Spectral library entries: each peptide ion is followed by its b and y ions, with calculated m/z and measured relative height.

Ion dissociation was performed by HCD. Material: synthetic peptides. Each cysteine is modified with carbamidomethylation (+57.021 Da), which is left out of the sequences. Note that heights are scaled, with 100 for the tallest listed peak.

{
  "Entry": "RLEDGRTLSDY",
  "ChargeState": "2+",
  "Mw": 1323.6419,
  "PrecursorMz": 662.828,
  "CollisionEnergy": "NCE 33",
  "mz": [182.0812, 270.1924, 297.1081, 364.1959, 384.1401, 399.2350, 406.2009, 414.7198, 471.2618, 497.2242, 514.2620, 514.7778, 571.2834, 572.2913, 598.2719, 727.3846, 754.3730, 811.3945, 926.4214, 1055.4640, 1168.5481],
  "abundance": [7.8, 1.4, 5.1, 5.7, 2.1, 5.3, 3.9, 2.6, 2.8, 5.7, 44.2, 4.4, 1.5, 100.0, 0.7, 0.7, 0.6, 44.1, 4.2, 3.6, 4.8],
  "label": ["y1", "b2", "y2", "b6(2+)", "y3", "b3", "y7(2+)", "b7(2+)", "b8(2+)", "y4", "b4", "b9(2+)", "b5", "b10(2+)", "y5", "b6", "y6", "y7", "y8", "y9", "y10"]
}

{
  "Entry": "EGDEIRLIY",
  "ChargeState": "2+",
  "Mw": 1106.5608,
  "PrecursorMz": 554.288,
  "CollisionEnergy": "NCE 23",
  "mz": [182.0812, 187.0713, 295.1652, 302.0983, 350.6667, 403.7422, 407.2087, 408.2493, 431.1409, 461.2556, 463.7507, 489.7664, 544.2249, 564.3504, 677.4344, 700.3260, 806.4771, 813.4101, 921.5040, 926.4942, 978.5255],
  "abundance": [100.0, 3.0, 14.5, 3.9, 0.7, 0.4, 18.2, 2.1, 4.9, 0.5, 23.2, 0.4, 2.5, 27.2, 14.6, 4.7, 6.2, 23.1, 5.8, 29.5, 3.2],
  "label": ["y1", "b2", "y2", "b3", "b6(2+)", "y6(2+)", "b7(2+)", "y3", "b4", "y7(2+)", "b8(2+)", "y8(2+)", "b5", "y4", "y5", "b6", "y6", "b7", "y7", "b8", "y8"]
}

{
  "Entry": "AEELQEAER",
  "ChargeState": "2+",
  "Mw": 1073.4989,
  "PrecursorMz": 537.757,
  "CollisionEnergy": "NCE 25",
  "mz": [175.1190, 201.0870, 304.1616, 316.6536, 330.1296, 373.1956, 375.1987, 437.7169, 443.2137, 502.2382, 504.2412, 571.2722, 632.2998, 700.3148, 745.3839, 771.3519, 874.4265, 900.3945, 1003.4691],
  "abundance": [11.2, 98.3, 14.4, 5.7, 61.9, 4.1, 26.6, 12.3, 21.0, 6.8, 55.9, 7.8, 92.6, 5.3, 63.8, 2.8, 100.0, 1.7, 2.2],
  "label": ["y1", "b2", "y2", "y5(2+)", "b3", "y6(2+)", "y3", "y7(2+)", "b4", "y8(2+)", "y4", "b5", "y5", "b6", "y6", "b7", "y7", "b8", "y8"]
}